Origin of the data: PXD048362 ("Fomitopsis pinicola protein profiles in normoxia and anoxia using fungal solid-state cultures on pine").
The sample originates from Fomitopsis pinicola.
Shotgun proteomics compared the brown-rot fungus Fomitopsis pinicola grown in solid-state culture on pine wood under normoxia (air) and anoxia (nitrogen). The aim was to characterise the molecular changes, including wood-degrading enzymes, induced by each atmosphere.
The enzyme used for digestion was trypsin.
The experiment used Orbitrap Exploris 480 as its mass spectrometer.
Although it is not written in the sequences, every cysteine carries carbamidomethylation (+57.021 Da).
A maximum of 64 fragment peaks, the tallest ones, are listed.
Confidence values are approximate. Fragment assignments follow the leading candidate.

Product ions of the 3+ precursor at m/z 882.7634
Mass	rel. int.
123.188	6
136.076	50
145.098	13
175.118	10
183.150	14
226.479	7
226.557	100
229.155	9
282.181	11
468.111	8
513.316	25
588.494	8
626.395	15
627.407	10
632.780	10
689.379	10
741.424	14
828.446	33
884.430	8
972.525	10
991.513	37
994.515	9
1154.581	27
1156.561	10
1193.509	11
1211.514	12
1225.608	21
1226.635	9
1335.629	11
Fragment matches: {"y1 +R": 175.12, "y4 +PQL": 513.32, "y5 +L": 626.40, "y6 +D": 741.42, "y7 +S": 828.45, "y8 +Y": 991.51, "y9 +Y": 1154.58, "y10 +A": 1225.61, "b10": 1211.51, "b10-18": 1193.51, "a2": 145.10, "int PIA": 282.18, "imm Y": 136.08}
Suggested sequence: TAYSWKDEETPIAYYSDLPQLR - 0.90
Modified residues: none
Calculated mass: 2645.2649 Da
Error: +1.3 ppm
Intensity explained: 54%
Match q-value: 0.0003
Precursor neutral mass: 2645.268 Da